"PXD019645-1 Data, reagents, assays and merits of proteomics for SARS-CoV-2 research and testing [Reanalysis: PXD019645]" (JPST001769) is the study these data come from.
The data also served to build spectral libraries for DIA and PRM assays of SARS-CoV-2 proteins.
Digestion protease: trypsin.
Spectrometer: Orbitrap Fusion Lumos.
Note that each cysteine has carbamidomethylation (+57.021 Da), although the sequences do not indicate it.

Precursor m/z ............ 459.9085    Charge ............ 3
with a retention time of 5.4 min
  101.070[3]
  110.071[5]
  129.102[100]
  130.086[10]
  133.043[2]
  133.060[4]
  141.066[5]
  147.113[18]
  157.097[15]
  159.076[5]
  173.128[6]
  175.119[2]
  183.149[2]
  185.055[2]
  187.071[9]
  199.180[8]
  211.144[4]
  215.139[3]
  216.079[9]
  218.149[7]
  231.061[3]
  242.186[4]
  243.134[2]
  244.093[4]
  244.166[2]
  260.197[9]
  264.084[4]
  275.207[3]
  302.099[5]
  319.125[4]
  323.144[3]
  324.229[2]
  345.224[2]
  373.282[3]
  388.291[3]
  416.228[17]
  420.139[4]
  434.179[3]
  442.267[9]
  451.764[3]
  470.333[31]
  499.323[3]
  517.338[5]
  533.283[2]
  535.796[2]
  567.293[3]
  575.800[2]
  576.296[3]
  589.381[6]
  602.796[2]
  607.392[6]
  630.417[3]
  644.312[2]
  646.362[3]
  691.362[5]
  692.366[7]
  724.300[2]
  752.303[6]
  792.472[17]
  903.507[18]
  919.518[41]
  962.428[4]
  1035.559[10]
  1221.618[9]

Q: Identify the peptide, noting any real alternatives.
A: {"GVADDQGQHPLLK": "99%"}

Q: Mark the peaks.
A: y1+ 147.11, y2+ 260.20, y3+ 373.28, y4+ 470.33, y5+ 607.39, y7+ 792.47, y9+ 1035.56, y10++ 575.80, y11+ 1221.62, b2+ 157.10, y1-NH3+ 130.09, y2-H2O+ 242.19, y8-NH3+ 903.51, y11-NH3++ 602.80, a2+ 129.10, internal-AD-CO 159.08, internal-PL-CO 183.15, internal-AD 187.07, internal-PL 211.14, internal-DD 231.06, internal-DQ 244.09, internal-ADD 302.10, internal-GQH 323.14, internal-PLL 324.23, immonium Q 101.07, immonium H 110.07